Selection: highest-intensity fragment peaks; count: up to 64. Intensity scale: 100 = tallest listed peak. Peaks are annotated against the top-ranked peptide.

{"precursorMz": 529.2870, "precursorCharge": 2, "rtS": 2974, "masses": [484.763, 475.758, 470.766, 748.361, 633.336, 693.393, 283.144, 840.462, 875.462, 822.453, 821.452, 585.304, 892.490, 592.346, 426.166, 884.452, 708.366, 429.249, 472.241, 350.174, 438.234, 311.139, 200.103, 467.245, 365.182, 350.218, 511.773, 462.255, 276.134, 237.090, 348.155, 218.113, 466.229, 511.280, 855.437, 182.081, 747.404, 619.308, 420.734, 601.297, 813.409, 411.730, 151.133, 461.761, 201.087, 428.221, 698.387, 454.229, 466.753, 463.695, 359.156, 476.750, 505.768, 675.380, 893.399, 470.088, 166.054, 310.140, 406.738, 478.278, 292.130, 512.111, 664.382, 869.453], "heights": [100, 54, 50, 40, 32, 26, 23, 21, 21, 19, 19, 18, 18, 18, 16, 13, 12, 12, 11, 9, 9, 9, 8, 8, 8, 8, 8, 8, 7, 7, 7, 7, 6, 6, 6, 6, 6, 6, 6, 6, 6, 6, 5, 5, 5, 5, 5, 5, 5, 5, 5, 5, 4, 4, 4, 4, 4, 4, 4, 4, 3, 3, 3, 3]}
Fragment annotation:
y2-H2O	200.103
y2-NH3	201.087
y2	218.113
y3-NH3	348.155
b3	350.218
y3	365.182
b7-H2O^2+	411.730
b7^2+	420.734
y4	466.229
b8-H2O^2+	475.758
b8^2+	484.763
b5	592.346
b6-H2O	675.380
b6	693.393
b7-H2O	822.453
b7	840.462
Candidates:
  VLHELTFQA, near certain
Mods: none | Chemical formula: C49H76N12O14 | Monoisotopic mass: 1056.5604 Da | Matched intensity: 39% | Backbone bonds with an ion: 5 of 8 | Neutral mass: 1056.559 Da | Residues whose order the peaks leave open: V1-H3, E4-L5
Likely co-fragmented peptide: TAADIFKQY (2+, m/z 528.77): y1 182.081, y2 310.140, b4 359.156, y3 438.234, b5 472.241, y4 585.304, b6 619.308, y5 698.387, b7 747.404, y6 813.409, b8 875.462, y7 884.452

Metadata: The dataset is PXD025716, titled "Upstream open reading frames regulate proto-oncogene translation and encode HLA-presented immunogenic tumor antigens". Sample origin: Homo sapiens. Peptides analyzed as is, no protease digest. Spectra were acquired by CID fragmentation.